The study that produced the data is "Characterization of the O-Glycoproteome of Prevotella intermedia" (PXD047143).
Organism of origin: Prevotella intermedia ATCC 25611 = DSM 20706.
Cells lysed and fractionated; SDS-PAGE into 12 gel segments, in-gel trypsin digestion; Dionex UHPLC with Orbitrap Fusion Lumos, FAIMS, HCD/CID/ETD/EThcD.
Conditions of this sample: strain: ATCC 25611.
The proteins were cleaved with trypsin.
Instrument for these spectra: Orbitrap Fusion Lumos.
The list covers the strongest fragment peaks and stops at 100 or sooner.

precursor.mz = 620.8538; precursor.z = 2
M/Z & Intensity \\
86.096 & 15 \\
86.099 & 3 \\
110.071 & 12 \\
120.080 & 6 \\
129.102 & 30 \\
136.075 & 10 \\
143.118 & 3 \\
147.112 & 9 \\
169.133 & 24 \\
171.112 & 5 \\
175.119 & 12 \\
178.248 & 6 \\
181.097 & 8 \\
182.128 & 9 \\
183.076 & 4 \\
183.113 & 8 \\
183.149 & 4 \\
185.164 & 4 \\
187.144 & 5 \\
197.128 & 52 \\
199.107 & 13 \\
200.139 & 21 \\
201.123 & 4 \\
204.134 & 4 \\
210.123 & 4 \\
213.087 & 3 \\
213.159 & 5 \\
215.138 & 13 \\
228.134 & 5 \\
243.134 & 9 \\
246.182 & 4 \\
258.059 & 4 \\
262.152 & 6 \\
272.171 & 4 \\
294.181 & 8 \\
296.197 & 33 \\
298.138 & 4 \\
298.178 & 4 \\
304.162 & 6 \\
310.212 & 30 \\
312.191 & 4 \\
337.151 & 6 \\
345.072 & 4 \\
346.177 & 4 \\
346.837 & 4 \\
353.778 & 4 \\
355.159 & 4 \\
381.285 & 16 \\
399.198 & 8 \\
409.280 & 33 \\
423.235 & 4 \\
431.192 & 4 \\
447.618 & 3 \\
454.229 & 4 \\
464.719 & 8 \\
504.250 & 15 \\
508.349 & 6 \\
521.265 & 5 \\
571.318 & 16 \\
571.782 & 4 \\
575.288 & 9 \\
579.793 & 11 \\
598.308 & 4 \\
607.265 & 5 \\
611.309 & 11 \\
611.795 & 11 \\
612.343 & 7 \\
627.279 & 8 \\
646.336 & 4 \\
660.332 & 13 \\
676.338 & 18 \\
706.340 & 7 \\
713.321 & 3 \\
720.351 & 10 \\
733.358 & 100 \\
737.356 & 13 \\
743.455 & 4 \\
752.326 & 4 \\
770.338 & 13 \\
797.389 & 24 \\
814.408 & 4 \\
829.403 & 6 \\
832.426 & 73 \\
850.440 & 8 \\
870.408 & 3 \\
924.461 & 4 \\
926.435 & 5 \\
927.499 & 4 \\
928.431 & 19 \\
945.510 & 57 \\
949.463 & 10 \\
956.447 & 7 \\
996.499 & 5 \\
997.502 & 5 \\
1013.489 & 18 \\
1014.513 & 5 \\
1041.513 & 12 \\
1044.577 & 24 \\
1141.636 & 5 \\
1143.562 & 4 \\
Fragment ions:
mz,ion
175.119,y(1)
504.250,y(6)
575.288,y(7)
676.338,y(8)
733.358,y(9)
832.426,y(10)
945.510,y(11)
1044.577,y(12)
1141.636,y(13)
571.318,y(13)²⁺
197.128,b(2)
296.197,b(3)
409.280,b(4)
508.349,b(5)
814.408,y(10)-H2O
927.499,y(11)-H2O
169.133,a(2)
381.285,a(4)
612.343,precursor-NH3²⁺
185.164,internal-VI-CO
213.159,internal-VI
310.212,internal-PVI
86.096,imm. L/I
Sequence: VPVIVGTAGGSGAR
Match probability: 0.99
PTMs: none | Formula: C53H93N17O17 | Bond coverage: 9 of 13 | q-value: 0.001 | Precursor neutral mass: 1239.693 Da | Residues whose order the peaks leave open: G9-A13